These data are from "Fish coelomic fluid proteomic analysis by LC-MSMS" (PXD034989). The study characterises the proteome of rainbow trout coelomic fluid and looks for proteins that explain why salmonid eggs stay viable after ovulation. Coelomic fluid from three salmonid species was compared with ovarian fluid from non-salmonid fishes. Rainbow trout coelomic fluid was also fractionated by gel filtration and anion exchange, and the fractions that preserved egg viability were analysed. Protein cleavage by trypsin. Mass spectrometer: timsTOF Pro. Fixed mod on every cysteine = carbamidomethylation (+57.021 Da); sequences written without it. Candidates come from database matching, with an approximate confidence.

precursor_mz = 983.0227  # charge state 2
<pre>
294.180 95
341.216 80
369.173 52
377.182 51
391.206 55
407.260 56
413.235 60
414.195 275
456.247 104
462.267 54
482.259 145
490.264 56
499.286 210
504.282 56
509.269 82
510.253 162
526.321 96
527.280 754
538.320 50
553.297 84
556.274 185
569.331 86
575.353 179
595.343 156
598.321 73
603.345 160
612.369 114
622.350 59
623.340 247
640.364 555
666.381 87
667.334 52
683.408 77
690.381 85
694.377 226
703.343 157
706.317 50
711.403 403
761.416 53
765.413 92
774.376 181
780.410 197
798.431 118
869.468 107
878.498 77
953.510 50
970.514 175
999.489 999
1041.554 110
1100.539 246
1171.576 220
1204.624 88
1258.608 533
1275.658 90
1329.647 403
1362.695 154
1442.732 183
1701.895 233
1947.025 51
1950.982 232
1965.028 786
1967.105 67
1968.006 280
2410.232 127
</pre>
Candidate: YVGGLLSAYYLTGAEIFK (prob. 90%)
Mods: none | Chemical formula: C95H141N19O26 | Calculated monoisotopic mass: 1964.0295 Da | Precursor error: +0.7 ppm | Explained intensity: 19% | Backbone bonds with an ion: 10 of 17 | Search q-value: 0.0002 | Neutral mass: 1964.031 Da | Order not shown by the fragments: Y1-G4, T12-E15, F17-K18
Matched peaks: y2+ = 294.180 | b4+ = 377.182 | y3+ = 407.260 | a5+ = 462.267 | b5+ = 490.264 | a6+ = 575.353 | b6+ = 603.345 | b7+ = 690.381 | b8+ = 761.416 | y7+ = 765.413 | y8+ = 878.498 | y9+ = 1041.554 | y10+ = 1204.624 | y11+ = 1275.658 | y12+ = 1362.695 | parent+ = 1965.028